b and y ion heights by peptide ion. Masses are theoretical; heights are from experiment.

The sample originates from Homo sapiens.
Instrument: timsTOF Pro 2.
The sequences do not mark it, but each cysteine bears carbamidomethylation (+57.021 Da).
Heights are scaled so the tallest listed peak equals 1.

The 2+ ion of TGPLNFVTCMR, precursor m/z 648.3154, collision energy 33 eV
```
(369.213 0.81) b4
(466.190 0.72) y3
(567.238 0.69) y4
(630.325 1.00) b6
(666.306 0.77) y5
(729.393 0.23) b7
(813.375 0.29) y6
(927.418 0.59) y7
(1040.502 0.50) y8
```

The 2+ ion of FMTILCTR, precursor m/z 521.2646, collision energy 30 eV
```
(279.116 0.18) b2
(380.164 0.35) b3
(436.197 0.20) y3
(549.281 0.46) y4
(662.365 0.18) y5
(763.413 1.00) y6
(894.454 0.30) y7
```

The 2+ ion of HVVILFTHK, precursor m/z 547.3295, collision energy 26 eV
```
(237.135 0.41) b2
(284.172 0.50) y2
(336.203 0.45) b3
(385.219 1.00) y3
(449.287 0.30) b4
(532.288 0.36) y4
(562.371 0.31) b5
(645.372 0.41) y5
(709.440 0.33) b6
(758.456 0.45) y6
(810.487 0.32) b7
(857.524 0.63) y7
(956.593 0.30) y8
```

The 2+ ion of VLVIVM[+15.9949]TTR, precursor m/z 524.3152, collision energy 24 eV
```
(213.160 0.39) b2
(312.228 0.37) b3
(377.214 0.26) y3
(425.312 0.18) b4
(524.250 0.21) y4
(623.318 0.48) y5
(736.402 1.00) y6
(772.464 0.21) b7
(835.471 0.76) y7
(948.555 0.15) y8
```

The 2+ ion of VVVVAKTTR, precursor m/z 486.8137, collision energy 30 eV
```
(377.214 0.91) y3
(576.346 0.88) y5
(675.415 0.81) y6
(774.483 1.00) y7
(873.552 0.84) y8
```

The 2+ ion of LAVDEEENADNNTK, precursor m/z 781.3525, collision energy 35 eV
```
(476.246 0.55) y4
(528.266 0.68) b5
(591.273 0.22) y5
(657.309 0.63) b6
(662.310 0.74) y6
(776.353 0.11) y7
(900.395 0.56) b8
(905.396 0.78) y8
(971.432 0.20) b9
(1034.438 0.40) y9
(1086.459 0.55) b10
(1163.481 1.00) y10
(1200.501 0.60) b11
(1278.508 0.92) y11
(1377.576 0.51) y12
```

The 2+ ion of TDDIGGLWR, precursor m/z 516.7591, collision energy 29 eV
```
(217.082 0.83) b2
(332.109 0.85) b3
(361.198 0.46) y2
(445.193 0.25) b4
(531.304 0.54) y4
(588.325 1.00) y5
(701.409 0.76) y6
(816.436 0.88) y7
(931.463 0.39) y8
```